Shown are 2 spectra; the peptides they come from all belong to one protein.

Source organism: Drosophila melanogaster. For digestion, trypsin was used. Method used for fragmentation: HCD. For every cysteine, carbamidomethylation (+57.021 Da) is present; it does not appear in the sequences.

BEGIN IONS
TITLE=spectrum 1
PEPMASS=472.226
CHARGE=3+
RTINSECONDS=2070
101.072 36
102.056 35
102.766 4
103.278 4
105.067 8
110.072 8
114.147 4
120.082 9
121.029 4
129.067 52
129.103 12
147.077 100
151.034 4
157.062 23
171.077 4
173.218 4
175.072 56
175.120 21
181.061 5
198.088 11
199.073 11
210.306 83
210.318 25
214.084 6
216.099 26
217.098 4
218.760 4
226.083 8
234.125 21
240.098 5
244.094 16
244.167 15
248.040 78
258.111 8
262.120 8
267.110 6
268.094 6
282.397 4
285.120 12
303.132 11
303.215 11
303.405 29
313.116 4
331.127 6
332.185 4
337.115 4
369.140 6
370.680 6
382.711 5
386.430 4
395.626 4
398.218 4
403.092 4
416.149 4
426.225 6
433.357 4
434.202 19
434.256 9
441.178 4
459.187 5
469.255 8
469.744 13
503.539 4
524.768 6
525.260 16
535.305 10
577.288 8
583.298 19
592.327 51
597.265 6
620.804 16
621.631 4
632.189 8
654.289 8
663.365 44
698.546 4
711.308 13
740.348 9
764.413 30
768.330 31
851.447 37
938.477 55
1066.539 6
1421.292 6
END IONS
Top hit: SSSSQSSTAGTMKR (confidence 0.99)
Peak labels: imm. Q 101.072, internal-AG 129.067, a2 147.077, b2-H2O 157.062, b2 175.072, y1 175.120, internal-SQ-H2O 198.088, internal-SQ 216.099, b3-H2O 244.094, internal-SSQ-H2O 285.120, internal-SSQ 303.132, y2 303.215, b4-H2O 331.127, y6 2+ 332.185, y7 2+ 382.711, y8 2+ 426.225, y3 434.256, b5-H2O 459.187, y9 2+ 469.744, y10-H2O 2+ 524.768, y10-NH3 2+ 525.260, y4 535.305, y11 2+ 577.288, y5 592.327, y12 2+ 620.804, y6 663.365, y7 764.413, y8 851.447, y9 938.477, y10 1066.539

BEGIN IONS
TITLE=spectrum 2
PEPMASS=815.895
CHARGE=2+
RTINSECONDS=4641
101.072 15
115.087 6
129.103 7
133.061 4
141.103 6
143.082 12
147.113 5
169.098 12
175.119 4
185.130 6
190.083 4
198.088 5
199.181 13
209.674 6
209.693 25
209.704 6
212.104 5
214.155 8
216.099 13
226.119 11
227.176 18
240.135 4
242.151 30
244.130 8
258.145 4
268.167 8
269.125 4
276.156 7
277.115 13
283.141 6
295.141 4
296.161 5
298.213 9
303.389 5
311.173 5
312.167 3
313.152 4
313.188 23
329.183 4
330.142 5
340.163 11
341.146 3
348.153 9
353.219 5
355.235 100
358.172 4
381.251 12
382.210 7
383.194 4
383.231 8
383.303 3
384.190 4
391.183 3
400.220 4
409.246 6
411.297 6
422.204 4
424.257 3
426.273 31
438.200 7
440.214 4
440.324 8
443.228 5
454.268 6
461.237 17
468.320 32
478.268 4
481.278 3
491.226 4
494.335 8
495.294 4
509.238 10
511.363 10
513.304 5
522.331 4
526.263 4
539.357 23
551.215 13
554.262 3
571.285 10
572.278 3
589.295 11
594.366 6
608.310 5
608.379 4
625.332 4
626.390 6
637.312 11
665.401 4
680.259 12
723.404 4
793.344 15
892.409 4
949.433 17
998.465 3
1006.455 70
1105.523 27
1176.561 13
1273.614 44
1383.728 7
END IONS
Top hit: AATNPAVGGVLECDEK (confidence 0.99)
Peak labels: a2 115.087, y1-H2O 129.103, b2 143.082, y1 147.113, b3-H2O 226.119, b3 244.130, y2-H2O 258.145, internal-PAV 268.167, y2 276.156, internal-NPA 283.141, internal-TNP-H2O 295.141, internal-TNP 313.152, internal-VGGV 313.188, b4-H2O 340.163, b4-NH3 341.146, b4 358.172, internal-NPAV 382.210, internal-ATNP 384.190, y3 391.183, b5-NH3 438.200, internal-PAVGGV 481.278, b6-NH3 509.238, b6 526.263, y4 551.215, b7-NH3 608.310, b7 625.332, y12 2+ 637.312, y5 680.259, y6 793.344, y7 892.409, y8 949.433, y9 1006.455, y10 1105.523, y11 1176.561, y12 1273.614

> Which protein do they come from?
Dehydrogenase/reductase 4 (Dhrs4, Q9VRJ4).

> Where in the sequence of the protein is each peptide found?
SSSSQSSTAGTMKR (55-68), AATNPAVGGVLECDEK (156-171).

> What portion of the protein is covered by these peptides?
Residues covered: 30; residues in the protein: 317; coverage: 9%.